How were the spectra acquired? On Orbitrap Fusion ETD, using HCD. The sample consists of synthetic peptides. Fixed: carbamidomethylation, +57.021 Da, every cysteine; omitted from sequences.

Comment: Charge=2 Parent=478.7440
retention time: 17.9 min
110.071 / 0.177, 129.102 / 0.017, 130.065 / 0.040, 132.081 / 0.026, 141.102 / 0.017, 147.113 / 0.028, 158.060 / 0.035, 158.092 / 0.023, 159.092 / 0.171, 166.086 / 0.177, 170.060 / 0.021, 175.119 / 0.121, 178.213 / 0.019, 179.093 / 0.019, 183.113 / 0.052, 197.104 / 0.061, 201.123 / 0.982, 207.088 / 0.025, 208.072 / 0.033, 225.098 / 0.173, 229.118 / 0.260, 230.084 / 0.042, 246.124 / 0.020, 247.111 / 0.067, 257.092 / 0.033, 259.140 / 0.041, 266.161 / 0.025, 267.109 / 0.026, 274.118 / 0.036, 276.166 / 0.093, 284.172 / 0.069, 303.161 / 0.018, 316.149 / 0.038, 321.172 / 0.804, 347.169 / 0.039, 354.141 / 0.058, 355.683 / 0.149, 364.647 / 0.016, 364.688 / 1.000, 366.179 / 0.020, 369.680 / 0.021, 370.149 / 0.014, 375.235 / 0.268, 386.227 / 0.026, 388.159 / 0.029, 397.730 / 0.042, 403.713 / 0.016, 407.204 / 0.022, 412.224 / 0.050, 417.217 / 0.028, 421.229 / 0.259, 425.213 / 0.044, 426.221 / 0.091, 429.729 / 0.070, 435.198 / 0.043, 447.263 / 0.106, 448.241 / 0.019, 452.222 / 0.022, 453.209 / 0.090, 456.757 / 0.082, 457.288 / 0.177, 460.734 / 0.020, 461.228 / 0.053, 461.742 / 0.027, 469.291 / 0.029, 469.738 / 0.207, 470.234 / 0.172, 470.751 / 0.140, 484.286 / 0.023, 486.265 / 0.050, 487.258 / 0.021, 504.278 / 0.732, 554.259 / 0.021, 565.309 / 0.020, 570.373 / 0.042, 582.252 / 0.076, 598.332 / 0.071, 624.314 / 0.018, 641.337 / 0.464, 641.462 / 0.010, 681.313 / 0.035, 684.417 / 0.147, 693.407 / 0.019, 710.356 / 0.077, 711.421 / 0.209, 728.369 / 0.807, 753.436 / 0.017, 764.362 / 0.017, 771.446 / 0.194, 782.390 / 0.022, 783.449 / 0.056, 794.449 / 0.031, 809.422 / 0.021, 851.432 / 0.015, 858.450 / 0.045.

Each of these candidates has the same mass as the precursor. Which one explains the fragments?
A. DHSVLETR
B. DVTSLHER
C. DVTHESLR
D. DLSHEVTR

Option D: DLSHEVTR.

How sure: confident
Interpreted peaks:
immonium H: 110.071
y_1-17: 158.092
y_1: 175.119
int SH-28: 197.104
a_2: 201.123
int SH-18: 207.088
int SH: 225.098
b_2: 229.118
y_2-17: 259.140
int HE: 267.109
y_2: 276.166
b_3: 316.149
y_5^2: 321.172
int SHE: 354.141
y_6-18^2: 355.683
y_6^2: 364.688
int HEV: 366.179
y_3: 375.235
y_7-18^2: 412.224
y_7^2: 421.229
a_4: 425.213
b_4-18: 435.198
b_4: 453.209
parent-18^2: 469.738
parent-17^2: 470.234
y_4-18: 486.265
y_4: 504.278
a_5: 554.259
b_5: 582.252
y_5-17: 624.314
y_5: 641.337
b_6: 681.313
y_6-18: 710.356
y_6: 728.369
b_7-18: 764.362